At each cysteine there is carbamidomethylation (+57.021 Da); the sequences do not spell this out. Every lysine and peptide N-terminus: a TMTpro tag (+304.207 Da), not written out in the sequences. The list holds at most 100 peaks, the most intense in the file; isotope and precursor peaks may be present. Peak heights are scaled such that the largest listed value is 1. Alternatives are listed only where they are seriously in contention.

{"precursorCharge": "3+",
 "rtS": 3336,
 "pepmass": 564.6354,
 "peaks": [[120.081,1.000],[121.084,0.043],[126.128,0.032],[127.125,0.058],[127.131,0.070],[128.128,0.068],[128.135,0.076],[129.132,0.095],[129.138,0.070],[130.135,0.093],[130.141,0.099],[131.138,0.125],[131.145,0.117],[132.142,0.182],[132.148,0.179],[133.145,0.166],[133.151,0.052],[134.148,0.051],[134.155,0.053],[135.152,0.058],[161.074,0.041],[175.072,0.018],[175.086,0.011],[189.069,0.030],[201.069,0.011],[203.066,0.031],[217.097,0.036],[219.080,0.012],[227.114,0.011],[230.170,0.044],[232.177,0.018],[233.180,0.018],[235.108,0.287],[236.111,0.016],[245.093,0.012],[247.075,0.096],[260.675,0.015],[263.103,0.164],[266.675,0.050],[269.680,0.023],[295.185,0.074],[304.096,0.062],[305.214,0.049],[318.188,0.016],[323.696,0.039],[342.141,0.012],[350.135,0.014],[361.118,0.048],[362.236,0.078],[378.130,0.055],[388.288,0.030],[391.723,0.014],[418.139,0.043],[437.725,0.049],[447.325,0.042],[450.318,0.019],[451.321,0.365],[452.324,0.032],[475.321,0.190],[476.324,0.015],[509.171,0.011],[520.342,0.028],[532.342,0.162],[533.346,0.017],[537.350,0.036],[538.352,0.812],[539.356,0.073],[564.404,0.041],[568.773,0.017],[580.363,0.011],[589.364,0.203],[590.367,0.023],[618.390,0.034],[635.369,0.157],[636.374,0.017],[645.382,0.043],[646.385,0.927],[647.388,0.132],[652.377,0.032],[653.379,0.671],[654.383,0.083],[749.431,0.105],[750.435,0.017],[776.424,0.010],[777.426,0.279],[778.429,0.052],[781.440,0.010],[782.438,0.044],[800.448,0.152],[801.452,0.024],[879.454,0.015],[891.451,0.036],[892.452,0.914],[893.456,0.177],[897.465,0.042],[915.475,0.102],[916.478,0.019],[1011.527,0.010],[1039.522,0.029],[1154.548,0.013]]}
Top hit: GLGGGMDFDSK, 99%
Modified residues: only the fixed ones
Molecular formula: C61[13C]14H120N14[15N]4O23S
Precursor mass error: -0.1 ppm
Cleavages seen: 10 of 10
Protein match: NAD-dependent protein deacetylase sirtuin-2 (Sirt2, Q8VDQ8)
Location: 302-312
Protein's organism: Mus musculus
Peptide ends: one end was not made by the enzyme
Matched peaks: 120.081 -> F immonium | 121.084 -> F immonium isotope | 126.128 -> tag reporter | 127.125 -> tag reporter | 127.131 -> tag reporter | 128.128 -> tag reporter | 128.135 -> tag reporter | 129.132 -> tag reporter | 129.138 -> tag reporter | 130.135 -> tag reporter | 130.141 -> tag reporter | 131.138 -> tag reporter | 131.145 -> tag reporter | 132.142 -> tag reporter | 132.148 -> tag reporter | 133.145 -> tag reporter | 133.151 -> tag reporter | 134.148 -> tag reporter | 134.155 -> tag reporter | 135.152 -> tag reporter | 161.074 -> GM-CO internal | 175.072 -> DS-CO internal | 189.069 -> GM internal | 203.066 -> DS internal | 219.080 -> MD-CO internal | 235.108 -> DF-CO internal | 236.111 -> DF-CO internal isotope | 247.075 -> MD internal | 260.675 -> y2-H2O^2+ | 263.103 -> DF internal | 269.680 -> y2^2+ | 304.096 -> GMD internal | 305.214 -> tag ion | 318.188 -> y3-H2O^2+ | 350.135 -> FDS internal | 361.118 -> GGMD internal | 362.236 -> b1 | 378.130 -> DFD internal | 391.723 -> y4-H2O^2+ | 447.325 -> a2 | 451.321 -> y1 | 452.324 -> y1 isotope | 475.321 -> b2 | 476.324 -> b2 isotope | 509.171 -> MDFD internal | 520.342 -> y2-H2O | 532.342 -> b3 | 533.346 -> b3 isotope | 538.352 -> y2 | 539.356 -> y2 isotope | 589.364 -> b4 | 590.367 -> b4 isotope | 618.390 -> a5 | 635.369 -> y3-H2O | 636.374 -> y3-H2O isotope | 646.385 -> b5 | 647.388 -> b5 isotope | 653.379 -> y3 | 654.383 -> y3 isotope | 749.431 -> a6 | 750.435 -> a6 isotope | 777.426 -> b6 | 778.429 -> b6 isotope | 782.438 -> y4-H2O | 800.448 -> y4 | 801.452 -> y4 isotope | 892.452 -> b7 | 893.456 -> b7 isotope | 897.465 -> y5-H2O | 915.475 -> y5 | 916.478 -> y5 isotope | 1011.527 -> a8 | 1039.522 -> b8 | 1154.548 -> b9

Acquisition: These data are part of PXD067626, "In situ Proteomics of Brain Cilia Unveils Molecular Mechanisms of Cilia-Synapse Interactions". The sample was sourced from Mus musculus. Recorded for this sample: extract: streptavidin-enriched biotinylated proteins; fraction: fraction 6. The proteins had been digested by trypsin. Fragmentation was done with HCD.